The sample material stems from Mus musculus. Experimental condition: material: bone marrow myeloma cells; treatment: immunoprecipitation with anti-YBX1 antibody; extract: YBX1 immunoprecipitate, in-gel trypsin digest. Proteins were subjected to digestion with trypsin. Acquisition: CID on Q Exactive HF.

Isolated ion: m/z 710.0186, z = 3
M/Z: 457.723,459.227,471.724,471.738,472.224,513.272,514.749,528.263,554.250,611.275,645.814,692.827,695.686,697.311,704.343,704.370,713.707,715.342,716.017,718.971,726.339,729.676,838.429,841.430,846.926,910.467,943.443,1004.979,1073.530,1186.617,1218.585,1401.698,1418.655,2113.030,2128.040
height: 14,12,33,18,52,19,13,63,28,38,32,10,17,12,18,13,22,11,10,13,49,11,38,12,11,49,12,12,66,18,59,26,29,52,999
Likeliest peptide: RH[Carbamidomethyl]EMPPHIYAITDTAYR
Conf.: 0.10
Other candidates: RHEMPPH[Carbamidomethyl]IYAITDTAYR (0.10); [Carbamidomethyl]-RHEMPPHIYAITDTAYR (0.10)
Peak assignments, assuming the first:
726.339: y6
910.467: y8
1073.530: y9
1186.617: y10
611.275: b4
471.724: b7²⁺
528.263: b8²⁺
1218.585: b9
704.343: p-NH3³⁺
2128.040: p